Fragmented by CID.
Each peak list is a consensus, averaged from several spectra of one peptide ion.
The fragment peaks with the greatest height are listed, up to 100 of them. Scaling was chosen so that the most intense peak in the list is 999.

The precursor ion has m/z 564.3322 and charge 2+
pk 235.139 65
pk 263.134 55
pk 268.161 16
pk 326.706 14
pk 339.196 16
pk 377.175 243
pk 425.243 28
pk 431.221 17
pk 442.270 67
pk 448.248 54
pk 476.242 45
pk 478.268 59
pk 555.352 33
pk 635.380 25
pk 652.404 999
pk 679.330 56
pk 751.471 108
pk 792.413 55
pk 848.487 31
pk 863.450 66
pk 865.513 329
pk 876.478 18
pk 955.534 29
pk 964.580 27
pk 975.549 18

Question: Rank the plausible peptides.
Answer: YVNVPLPVAR
Posterior probability: 0.99
Competing matches: n/a

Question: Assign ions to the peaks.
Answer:
442.27 y4
555.35 y5
652.40 y6
326.71 y6++
751.47 y7
865.51 y8
964.58 y9
263.13 b2
377.18 b3
476.24 b4
425.24 y4-NH3
635.38 y6-NH3
848.49 y8-NH3
235.14 a2
448.25 a4
268.16 int(PVA)